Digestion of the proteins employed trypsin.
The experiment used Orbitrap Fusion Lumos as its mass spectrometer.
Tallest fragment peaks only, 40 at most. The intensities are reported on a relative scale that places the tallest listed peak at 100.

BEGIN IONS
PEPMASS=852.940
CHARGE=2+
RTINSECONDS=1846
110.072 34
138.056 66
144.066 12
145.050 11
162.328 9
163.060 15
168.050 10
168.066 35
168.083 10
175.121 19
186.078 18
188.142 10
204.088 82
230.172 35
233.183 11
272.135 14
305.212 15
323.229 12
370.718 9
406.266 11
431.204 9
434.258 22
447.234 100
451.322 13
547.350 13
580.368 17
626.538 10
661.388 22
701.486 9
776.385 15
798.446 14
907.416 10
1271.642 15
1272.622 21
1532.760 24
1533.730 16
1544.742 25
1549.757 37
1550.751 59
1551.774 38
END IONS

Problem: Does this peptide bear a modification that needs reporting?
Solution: Yes, it carries a TMTpro tag on the N-terminus.

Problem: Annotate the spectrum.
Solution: 110.072: H immonium; 175.121: y1; 272.135: y2-NH3; 406.266: a1; 434.258: b1; 447.234: y4; 547.350: b2; 661.388: b3; 776.385: y7; 798.446: b4; 907.416: y8; 1271.642: y11

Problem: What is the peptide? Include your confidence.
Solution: (+304.21)-ELNHMLTDTGNR [confident, 99%]

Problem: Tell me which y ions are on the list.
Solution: y1, y4, y7, y8 and y11.

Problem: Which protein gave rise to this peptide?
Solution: Protein S100-A16 (S100a16, Q9D708), residues 45 to 56.

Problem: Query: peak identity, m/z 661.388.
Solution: The signal at m/z 661.388 is annotated b3: the first 3 residues (ELN), charge 1+.